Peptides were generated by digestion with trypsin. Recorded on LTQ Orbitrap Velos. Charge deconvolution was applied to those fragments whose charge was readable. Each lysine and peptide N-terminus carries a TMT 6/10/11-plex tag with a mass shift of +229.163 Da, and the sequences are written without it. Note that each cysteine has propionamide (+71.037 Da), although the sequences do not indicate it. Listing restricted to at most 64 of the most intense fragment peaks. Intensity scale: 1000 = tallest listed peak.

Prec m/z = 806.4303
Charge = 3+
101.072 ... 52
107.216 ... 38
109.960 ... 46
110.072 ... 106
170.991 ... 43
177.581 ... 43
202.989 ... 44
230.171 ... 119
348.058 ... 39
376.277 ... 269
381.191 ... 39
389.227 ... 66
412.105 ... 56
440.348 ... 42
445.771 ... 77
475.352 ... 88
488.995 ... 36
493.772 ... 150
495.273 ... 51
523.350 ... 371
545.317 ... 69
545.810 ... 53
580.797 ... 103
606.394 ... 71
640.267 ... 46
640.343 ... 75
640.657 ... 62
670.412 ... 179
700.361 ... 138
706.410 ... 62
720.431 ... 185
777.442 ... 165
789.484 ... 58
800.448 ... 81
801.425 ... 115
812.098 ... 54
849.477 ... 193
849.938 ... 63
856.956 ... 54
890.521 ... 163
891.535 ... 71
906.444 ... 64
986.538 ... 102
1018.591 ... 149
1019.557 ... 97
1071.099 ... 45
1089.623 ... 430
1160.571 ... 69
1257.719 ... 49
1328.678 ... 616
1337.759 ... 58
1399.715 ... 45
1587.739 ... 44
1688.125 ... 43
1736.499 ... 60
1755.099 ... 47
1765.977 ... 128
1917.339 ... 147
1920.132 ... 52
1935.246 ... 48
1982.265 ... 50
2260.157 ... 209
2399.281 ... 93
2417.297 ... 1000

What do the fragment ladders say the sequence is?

Precursor m/z = 806.4303, charge = 3+, neutral mass = 2416.269 Da.

y ladder from the C-terminus, baseline water + proton = 19.018:
y1 376.277: +357.259 = K(+229.16)
y2 475.352: +99.075 = V
y3 606.394: +131.042 = M
y4 720.431: +114.037 = N
y5 849.477: +129.046 = E
y6 986.538: +137.061 = H
y7 1160.571: +174.033 = C(+71.04)
y9 1328.678: +168.107 = a gap, perhaps A + P
y10 1399.715: +71.037 = A
Gap between the last y ion and the whole peptide (MH+): 1017.56 = an unresolved gap

b ladder (N-terminus first), start = proton (1.007):
b 706.410: +705.403 = an unresolved gap
b 777.442: +71.032 = A
b 890.521: +113.079 = L/I
b 1018.591: +128.070 = Q
b 1089.623: +71.032 = A
b 1257.719: +168.096 = a gap, perhaps A + P

These steps get as far as (705.403 Da)ALQA(168.096 Da)CHENMVK, leaving the gaps open. Mass does not tell L from I, so L stands for either.

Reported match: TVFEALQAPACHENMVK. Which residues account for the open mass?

(+229.16)-TVFE accounts for the 705.403 gap (calc. 705.390).
PA accounts for the 168.096 gap (calc. 168.090).
The peptide's calculated mass is 2416.265 Da.

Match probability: 0.99
Matched peaks:
imm Q 101.072
imm H 110.072
tag ion 230.171
y1 376.277
y2 475.352
y6(2+) 493.772
y7(2+) 580.797
y3 606.394
y10(2+) 700.361
b4 706.410
y4 720.431
b5 777.442
p-H2O(3+) 800.448
y5 849.477
b6 890.521
b14(2+) 906.444
y6 986.538
b7 1018.591
b8 1089.623
y7 1160.571
b10 1257.719
y9 1328.678
y10 1399.715
p 2417.297